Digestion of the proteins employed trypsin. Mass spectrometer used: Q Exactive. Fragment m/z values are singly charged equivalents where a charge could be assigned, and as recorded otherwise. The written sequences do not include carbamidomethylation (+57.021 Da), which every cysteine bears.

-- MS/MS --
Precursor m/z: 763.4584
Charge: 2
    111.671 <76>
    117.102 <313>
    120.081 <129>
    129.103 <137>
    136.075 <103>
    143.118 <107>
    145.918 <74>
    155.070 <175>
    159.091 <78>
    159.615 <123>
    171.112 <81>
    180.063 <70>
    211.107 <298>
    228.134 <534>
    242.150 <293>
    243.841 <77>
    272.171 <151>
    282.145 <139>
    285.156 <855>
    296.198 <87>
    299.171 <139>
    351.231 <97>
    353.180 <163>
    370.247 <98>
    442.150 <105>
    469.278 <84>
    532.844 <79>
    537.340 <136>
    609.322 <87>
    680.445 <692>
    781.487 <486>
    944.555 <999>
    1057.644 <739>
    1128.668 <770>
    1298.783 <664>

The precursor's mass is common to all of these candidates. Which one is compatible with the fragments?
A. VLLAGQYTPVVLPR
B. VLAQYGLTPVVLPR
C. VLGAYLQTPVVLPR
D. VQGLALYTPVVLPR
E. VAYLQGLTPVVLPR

Answer: D

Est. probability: 99%
Peak assignments:
m/z 136.075: immonium Y
m/z 143.118: internal GL-CO
m/z 171.112: internal GL
m/z 211.107: b2-NH3+
m/z 228.134: b2+
m/z 242.150: internal GLA
m/z 272.171: y2+
m/z 285.156: b3+
m/z 296.198: internal PVV
m/z 299.171: internal QGL
m/z 469.278: b5+
m/z 680.445: y6+
m/z 781.487: y7+
m/z 944.555: y8+
m/z 1057.644: y9+
m/z 1128.668: y10+
m/z 1298.783: y12+